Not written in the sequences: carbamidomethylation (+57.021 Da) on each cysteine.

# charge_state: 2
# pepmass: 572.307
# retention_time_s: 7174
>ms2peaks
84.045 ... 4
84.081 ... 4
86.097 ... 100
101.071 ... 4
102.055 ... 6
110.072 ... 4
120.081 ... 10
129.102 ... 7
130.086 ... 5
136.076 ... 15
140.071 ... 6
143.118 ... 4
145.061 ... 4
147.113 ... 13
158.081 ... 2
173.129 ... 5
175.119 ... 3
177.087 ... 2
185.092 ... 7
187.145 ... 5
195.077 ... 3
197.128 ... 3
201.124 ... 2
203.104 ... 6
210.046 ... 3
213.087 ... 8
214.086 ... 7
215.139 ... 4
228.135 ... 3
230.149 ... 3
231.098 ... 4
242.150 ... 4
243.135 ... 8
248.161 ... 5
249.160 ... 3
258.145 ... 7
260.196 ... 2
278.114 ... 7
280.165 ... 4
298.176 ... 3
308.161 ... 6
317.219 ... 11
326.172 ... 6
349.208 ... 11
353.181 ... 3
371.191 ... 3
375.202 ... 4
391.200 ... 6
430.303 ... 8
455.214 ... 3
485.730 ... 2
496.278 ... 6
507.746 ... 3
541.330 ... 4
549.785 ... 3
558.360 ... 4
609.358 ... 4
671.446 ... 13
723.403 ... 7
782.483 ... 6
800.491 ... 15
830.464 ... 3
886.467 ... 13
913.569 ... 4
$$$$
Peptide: SGIYNLFTTK
ID confidence: 99%
Next best: none found
Modifications: none | Formula: C53H82N12O16 | Monoisotopic mass: 1142.5972 Da | Matched intensity: 55% | Bonds covered: 8 of 9 | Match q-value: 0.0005 | Protein: Peptide transporter family 1 (pept-1, Q21219) | Residues: 473-482 | Protein's organism: Caenorhabditis elegans | Neutral mass: 1142.599 Da | Order taken from the database: S1-G2
Labelled peaks: {"L/I immonium": 86.10, "Y immonium": 136.08, "y7": 886.47, "y1": 147.11, "y3": 349.21, "F immonium": 120.08, "internal YN": 278.11, "b3": 258.15, "internal TT-H2O": 185.09, "y1-H2O": 129.10, "y6": 723.40, "y4": 496.28, "internal IYN": 391.20, "internal TT": 203.10, "y1-NH3": 130.09, "y2": 248.16, "b2": 145.06, "y5": 609.36, "K-NH3 immonium": 84.08, "internal NLF": 375.20, "internal NL": 228.14, "a3": 230.15}
Apparently also in the isolation window: ETIELQIGLK/2 at m/z 572.34, with b2 231.10, y2 260.20, y3 317.22, y4 430.30, y5 558.36, y6 671.45, y7 800.49, y8 913.57

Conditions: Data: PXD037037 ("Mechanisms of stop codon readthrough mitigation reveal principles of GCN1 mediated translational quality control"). Organisms in this study: Caenorhabditis elegans and Homo sapiens. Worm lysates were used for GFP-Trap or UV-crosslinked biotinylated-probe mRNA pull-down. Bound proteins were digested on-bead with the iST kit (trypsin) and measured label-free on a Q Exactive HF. Digest: trypsin. Acquisition: HCD on Q Exactive HF.